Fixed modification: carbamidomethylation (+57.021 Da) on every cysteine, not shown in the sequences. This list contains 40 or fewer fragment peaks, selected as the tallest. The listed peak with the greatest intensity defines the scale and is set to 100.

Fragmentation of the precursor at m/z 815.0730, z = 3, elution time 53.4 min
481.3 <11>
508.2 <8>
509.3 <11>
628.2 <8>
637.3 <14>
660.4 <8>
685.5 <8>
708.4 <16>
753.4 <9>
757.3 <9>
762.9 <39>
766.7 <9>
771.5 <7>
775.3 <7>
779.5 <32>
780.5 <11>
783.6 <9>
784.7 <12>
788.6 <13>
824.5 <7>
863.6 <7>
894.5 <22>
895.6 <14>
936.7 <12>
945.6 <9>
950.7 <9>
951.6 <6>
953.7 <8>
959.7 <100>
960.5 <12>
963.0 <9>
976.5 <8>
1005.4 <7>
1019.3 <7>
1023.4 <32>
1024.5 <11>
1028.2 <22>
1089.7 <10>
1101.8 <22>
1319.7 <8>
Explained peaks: y(5) at 637.3; y(6) at 708.4; y(7) at 779.5; y(8) at 894.5; y(9) at 1023.4; y(17)^2 at 959.7; y(18)^2 at 1028.2; y(19)^2 at 1101.8; b(13)^2 at 775.3; b(20)^3 at 757.3; y(9)-H2O at 1005.4; y(12)-H2O at 1319.7; y(12)-H2O^2 at 660.4; y(17)-H2O^2 at 950.7; b(4)-H2O at 508.2; b(4)-NH3 at 509.3; b(7)-NH3 at 863.6; b(8)-NH3 at 976.5; b(9)-NH3 at 1089.7; b(13)-H2O^2 or y(20)-H2O^3 at 766.7; y(7) isotope at 780.5; y(8) isotope at 895.6; y(9) isotope at 1024.5
Best candidate: QLFHPEQLITGK(+27.99)EDAANNYAR (doubtful); QLFHPEQLIT(+27.99)GKEDAANNYAR (doubtful)
The doubt is over which residue is modified.
Observed mass: 2442.197 Da

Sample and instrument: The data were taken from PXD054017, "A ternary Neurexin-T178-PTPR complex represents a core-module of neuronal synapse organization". Species listed for the study: Mus musculus and Rattus norvegicus. Sample conditions: material: brain membrane fraction; treatment: affinity purification with anti-RTN4R; method: Orbitrap Elite, CID top10. Protease: trypsin. Low-resolution MS/MS; allow 0.5 m/z on fragment masses.